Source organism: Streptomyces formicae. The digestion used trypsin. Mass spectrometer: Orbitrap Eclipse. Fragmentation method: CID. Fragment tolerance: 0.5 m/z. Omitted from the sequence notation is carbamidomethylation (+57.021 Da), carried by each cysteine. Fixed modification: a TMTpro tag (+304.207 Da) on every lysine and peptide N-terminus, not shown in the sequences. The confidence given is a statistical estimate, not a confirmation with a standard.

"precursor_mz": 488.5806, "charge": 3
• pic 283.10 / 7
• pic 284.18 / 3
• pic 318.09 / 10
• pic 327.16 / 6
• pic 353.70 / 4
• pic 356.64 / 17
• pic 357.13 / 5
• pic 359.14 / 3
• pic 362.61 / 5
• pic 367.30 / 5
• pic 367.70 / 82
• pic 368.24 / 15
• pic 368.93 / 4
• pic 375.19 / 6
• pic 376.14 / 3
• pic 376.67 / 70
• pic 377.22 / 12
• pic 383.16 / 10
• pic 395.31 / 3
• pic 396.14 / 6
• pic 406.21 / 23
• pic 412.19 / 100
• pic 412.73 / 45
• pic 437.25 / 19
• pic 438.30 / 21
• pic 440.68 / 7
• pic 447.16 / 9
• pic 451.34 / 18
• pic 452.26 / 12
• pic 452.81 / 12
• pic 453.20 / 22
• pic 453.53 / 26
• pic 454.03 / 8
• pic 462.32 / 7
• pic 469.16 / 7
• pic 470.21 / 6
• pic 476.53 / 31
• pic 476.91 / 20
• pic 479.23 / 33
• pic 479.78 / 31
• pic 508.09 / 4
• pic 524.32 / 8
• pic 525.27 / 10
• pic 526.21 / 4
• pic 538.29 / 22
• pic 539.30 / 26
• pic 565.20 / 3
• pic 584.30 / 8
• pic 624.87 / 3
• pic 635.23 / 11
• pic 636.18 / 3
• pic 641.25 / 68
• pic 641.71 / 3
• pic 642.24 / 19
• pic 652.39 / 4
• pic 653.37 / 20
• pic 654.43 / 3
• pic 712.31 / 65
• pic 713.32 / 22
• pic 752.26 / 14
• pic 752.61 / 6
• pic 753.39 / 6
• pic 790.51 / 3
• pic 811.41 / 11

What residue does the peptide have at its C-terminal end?
R (arginine).

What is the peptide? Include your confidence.
* CSTVAGDFFR - 0.99

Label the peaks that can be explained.
356.64 y6++, 406.21 y7++, 412.19 b5++, 437.25 a1, 469.16 y3, 524.32 a2, 584.30 y4, 635.23 b3-H2O, 636.18 b3-H2O iso1, 641.25 y5, 653.37 b3, 654.43 b3 iso1, 712.31 y6, 713.32 y6 iso1, 752.26 b4, 811.41 y7